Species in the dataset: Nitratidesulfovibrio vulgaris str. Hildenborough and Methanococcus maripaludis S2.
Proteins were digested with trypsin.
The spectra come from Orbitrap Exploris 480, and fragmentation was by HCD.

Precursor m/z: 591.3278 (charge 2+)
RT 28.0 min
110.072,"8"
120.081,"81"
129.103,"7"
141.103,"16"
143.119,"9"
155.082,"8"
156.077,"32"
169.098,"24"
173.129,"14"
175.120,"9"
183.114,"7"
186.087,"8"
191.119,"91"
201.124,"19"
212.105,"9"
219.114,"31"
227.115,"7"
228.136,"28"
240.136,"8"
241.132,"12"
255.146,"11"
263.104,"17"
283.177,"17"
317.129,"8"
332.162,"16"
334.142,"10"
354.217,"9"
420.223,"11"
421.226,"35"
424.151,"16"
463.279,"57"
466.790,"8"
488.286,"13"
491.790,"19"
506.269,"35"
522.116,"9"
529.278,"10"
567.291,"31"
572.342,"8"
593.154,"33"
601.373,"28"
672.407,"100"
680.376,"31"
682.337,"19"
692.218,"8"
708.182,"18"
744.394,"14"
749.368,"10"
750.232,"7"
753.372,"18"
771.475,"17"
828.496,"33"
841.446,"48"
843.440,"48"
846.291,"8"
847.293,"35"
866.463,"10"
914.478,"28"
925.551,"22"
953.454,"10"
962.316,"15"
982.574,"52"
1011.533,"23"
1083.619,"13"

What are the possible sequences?
- VAPAYLFSGTR, probability 90%

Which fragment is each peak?
120.081 is immonium F | 843.440 is y7 | 506.269 is y9^2 | 680.376 is y6 | 567.291 is y5 | 914.478 is y8 | 1011.533 is y9 | 332.162 is internal PAY | 420.223 is y4 | 143.119 is a2 | 175.120 is y1 | 240.136 is internal APA
Likely also present: VTGPGVALELAR, charge 2, m/z 591.85; its peaks: 201.124 is b2 | 488.286 is y4 | 601.373 is y5 | 672.407 is y6 | 771.475 is y7 | 828.496 is y8 | 925.551 is y9 | 982.574 is y10 | 1083.619 is y11